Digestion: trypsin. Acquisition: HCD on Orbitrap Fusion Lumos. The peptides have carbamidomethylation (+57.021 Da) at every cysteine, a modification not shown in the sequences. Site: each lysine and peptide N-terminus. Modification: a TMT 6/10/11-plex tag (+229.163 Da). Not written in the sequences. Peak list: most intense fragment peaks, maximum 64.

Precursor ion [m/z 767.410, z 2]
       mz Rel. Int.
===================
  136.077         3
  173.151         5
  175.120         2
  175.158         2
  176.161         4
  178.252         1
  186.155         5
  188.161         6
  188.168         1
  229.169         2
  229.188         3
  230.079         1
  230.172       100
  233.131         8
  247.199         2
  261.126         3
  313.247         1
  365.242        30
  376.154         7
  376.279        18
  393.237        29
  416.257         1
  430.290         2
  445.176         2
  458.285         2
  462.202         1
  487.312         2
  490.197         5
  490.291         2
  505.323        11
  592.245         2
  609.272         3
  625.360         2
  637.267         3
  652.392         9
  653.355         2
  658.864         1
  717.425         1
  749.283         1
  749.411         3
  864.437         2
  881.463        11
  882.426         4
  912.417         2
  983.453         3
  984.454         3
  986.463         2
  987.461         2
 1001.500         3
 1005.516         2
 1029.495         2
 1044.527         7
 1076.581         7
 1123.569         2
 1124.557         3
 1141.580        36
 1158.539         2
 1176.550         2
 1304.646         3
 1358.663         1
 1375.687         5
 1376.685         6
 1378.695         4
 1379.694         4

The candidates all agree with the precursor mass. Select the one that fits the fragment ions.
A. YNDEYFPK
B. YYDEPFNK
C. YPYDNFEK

C

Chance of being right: 99%
Ions assigned:
136.077  Imm-Y
230.079  int. DN
230.172  intact tag
233.131  int. PY-CO
261.126  int. PY
365.242  a1
376.154  int. PYD
376.279  y1
393.237  b1
487.312  y2-H2O
490.197  int. PYDN
490.291  b2
505.323  y2
625.360  a3
637.267  int. PYDNF
652.392  y3
653.355  b3
749.411  y4-NH3
864.437  y5-NH3
881.463  y5
882.426  b5
1001.500  a6
1029.495  b6
1044.527  y6
1123.569  y7-H2O
1124.557  y7-NH3
1141.580  y7
1158.539  b7